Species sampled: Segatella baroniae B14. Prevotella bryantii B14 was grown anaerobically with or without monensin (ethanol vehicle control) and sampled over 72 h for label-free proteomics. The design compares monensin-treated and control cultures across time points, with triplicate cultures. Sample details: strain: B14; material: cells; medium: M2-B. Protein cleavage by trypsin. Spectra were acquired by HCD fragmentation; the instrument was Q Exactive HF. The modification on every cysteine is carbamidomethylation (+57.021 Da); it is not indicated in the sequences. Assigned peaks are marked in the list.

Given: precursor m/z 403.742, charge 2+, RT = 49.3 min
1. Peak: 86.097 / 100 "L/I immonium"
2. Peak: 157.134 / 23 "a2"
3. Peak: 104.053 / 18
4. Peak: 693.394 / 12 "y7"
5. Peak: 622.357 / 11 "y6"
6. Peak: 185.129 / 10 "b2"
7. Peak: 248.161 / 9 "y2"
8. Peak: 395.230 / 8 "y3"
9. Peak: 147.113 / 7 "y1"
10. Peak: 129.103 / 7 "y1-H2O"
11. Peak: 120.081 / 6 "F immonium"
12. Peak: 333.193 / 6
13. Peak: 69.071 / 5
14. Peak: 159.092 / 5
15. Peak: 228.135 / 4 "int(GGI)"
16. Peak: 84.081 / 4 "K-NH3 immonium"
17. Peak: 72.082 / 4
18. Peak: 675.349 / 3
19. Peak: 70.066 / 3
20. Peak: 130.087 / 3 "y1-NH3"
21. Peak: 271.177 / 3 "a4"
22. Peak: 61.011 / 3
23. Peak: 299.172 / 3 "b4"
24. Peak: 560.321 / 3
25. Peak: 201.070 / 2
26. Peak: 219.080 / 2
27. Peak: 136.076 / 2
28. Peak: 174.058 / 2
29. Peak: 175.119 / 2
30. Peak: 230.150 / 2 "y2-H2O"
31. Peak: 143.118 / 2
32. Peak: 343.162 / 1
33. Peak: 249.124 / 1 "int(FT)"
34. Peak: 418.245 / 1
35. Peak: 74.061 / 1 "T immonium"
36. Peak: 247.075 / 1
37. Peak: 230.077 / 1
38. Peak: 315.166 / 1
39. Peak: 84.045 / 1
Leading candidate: IAGGIFTK 99%
Modified residues: none; Protein: K(+)-insensitive pyrophosphate-energized proton pump (hppA, D8DTW4); Location: 214-221; Organism: Segatella baroniae; Neutral mass: 805.469 Da; Residues the ladder does not order: none